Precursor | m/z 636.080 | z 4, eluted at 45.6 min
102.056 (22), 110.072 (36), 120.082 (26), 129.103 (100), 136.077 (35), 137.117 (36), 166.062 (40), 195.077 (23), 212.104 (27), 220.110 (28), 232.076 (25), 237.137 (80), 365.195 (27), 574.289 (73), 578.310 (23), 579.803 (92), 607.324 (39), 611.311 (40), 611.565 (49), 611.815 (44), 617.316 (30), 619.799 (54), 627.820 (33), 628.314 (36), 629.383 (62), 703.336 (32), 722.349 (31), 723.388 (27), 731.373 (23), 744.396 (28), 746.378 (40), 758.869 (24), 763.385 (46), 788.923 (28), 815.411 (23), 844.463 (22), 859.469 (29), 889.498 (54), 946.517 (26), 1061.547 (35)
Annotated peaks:
788.923  y13(2+)
611.311  y20(4+)
237.137  b2
365.195  b3
607.324  b5
722.349  b6
129.103  y1-18
844.463  y14-17(2+)
102.056  imm E
110.072  imm H
611.565  y20(4+) M+1
611.815  y20(4+) M+2
Top hit: VHQLEDDKMDITKELDVQKEK, 90%
Modifications: none; Elemental formula: C108H181N29O39S; Theoretical neutral mass: 2540.2792 Da; Share of listed intensity explained: 34%; Taxon: Homo sapiens; Neutral mass: 2540.291 Da; Stretches of unproven order: L4-E5, D7-K8, M9-K21

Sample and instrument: Sample: Homo sapiens. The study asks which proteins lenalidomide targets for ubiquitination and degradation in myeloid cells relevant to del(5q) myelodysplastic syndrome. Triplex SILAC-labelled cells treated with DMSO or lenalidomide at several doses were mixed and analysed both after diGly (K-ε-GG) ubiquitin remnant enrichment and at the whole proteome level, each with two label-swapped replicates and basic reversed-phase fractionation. Sample details: extract: whole proteome; method: triplex SILAC (light/medium/heavy), basic reversed-phase fractionation, Q Exactive; silac mix: light DMSO, medium lenalidomide 1 uM, heavy lenalidomide 10 uM; fraction: 20. The peptides result from digestion with trypsin. Fragmentation was done with HCD.